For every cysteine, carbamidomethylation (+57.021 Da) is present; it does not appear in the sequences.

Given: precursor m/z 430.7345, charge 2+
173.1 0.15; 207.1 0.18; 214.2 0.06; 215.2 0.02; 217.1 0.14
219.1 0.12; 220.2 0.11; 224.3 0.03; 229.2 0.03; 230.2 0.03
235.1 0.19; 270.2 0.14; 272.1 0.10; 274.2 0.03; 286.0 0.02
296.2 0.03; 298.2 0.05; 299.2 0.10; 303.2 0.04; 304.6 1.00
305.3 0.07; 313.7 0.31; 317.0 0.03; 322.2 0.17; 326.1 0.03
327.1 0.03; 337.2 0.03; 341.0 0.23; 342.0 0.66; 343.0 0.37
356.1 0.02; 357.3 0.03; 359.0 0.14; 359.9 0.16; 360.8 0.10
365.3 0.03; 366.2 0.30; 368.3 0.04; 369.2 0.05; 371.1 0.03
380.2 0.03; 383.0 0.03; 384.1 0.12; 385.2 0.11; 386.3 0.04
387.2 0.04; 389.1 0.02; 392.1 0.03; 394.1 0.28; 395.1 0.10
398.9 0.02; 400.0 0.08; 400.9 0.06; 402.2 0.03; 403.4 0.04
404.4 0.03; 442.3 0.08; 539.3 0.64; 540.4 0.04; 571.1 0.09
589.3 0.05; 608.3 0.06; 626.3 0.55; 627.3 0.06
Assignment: SFSPGLPR
Match probability: 99%
Modifications: none
Calculated mass: 859.4552 Da
Precursor error: -0.9 ppm
Matched intensity: 36%
Protein match: Advanced glycosylation end product-specific receptor (AGER, Q15109)
Location: 209-216
Protein's organism: Homo sapiens
Peptide ends: one end was not made by the enzyme
Peaks accounted for: [(539.3, "y5"), (626.3, "y6"), (313.7, "y6++"), (235.1, "b2"), (207.1, "a2"), (322.2, "b3"), (217.1, "b2-H2O"), (270.2, "y5++"), (385.2, "y3"), (272.1, "y2"), (442.3, "y4"), (608.3, "y6-H2O"), (627.3, "y6 isotope"), (589.3, "b6"), (540.4, "y5 isotope"), (386.3, "y3 isotope")]

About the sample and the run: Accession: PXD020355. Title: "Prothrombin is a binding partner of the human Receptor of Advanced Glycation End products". The sample comes from Homo sapiens. Conditions of this sample: material: plasma; extract: pull-down eluate, SDS-PAGE gel band, trypsin and chymotrypsin in-gel digest; fraction: gel spot 64. Peptides were generated by digestion with trypsin. Fragmentation by CID; spectra measured on LTQ Orbitrap. Fragment m/z values are accurate only to about 0.5.